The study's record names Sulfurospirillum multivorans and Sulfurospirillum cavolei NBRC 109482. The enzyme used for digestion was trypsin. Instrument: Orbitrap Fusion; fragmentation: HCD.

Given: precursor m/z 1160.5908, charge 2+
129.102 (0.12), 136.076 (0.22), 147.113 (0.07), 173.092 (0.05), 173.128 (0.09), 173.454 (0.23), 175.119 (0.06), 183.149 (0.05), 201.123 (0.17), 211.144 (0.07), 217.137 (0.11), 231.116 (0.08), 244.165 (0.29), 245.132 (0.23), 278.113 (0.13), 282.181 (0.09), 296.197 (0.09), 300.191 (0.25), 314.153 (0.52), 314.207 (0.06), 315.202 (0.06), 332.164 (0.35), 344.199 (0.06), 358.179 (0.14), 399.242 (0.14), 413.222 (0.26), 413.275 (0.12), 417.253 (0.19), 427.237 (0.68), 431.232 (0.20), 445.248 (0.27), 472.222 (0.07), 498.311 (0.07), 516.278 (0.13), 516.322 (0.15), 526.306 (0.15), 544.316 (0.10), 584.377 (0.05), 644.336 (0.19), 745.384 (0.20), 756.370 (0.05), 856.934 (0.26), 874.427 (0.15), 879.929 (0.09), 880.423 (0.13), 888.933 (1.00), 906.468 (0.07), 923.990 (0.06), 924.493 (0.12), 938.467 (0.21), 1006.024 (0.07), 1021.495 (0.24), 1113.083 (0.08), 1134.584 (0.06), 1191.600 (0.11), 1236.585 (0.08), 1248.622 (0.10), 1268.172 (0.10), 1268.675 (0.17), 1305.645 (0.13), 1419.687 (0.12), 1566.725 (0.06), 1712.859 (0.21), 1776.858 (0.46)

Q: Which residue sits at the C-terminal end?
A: K = lysine.

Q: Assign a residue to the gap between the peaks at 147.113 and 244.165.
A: Spacing 97.052 -> proline (P), residue mass 97.053.

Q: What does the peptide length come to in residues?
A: It contains 24 residues.

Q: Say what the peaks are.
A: {"y(1) +K": 147.113, "y(2) +P": 244.165, "y(3) +A": 315.202, "y(6) +GGS": 516.278, "y(8) +GA": 644.336, "y(9) +T": 745.384, "y(10) +E": 874.427, "y(11) +F": 1021.495, "y(12) +L": 1134.584, "y(13) +G": 1191.600, "y(14) +G": 1248.622, "y(15) +G": 1305.645, "y(16) +N": 1419.687, "y(17) +M(ox)": 1566.725, "y(19) +PL": 1776.858, "y(19) 2+": 888.933, "y(20) 2+ +V": 938.467, "b(2) +ML": 245.132, "b(3) +S": 332.164, "b(4) +I": 445.248, "b(5) +V": 544.316, "y(1)-H2O": 129.102, "y(19)-CH4SO": 1712.859, "y(19)-CH4SO 2+": 856.934, "y(19)-H2O 2+": 879.929, "y(19)-NH3 2+": 880.423, "y(20)-CH4SO 2+": 906.468, "b(3)-H2O": 314.153, "b(4)-H2O": 427.237, "b(5)-H2O": 526.306, "a(2)": 217.137, "a(4)": 417.253, "a(5)": 516.322, "internal LS-CO": 173.128, "internal PL-CO": 183.149, "internal LS": 201.123, "internal PL": 211.144, "internal SIV-H2O": 282.181, "internal LSI-H2O": 296.197, "internal SIV": 300.191, "internal LSI": 314.207, "internal PLM(ox)": 358.179, "internal LSIV": 413.275, "internal PLM(ox)N": 472.222}

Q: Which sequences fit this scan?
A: {"MLSIVPLM(ox)NGGGLFETGAGGSAPK": "99%"}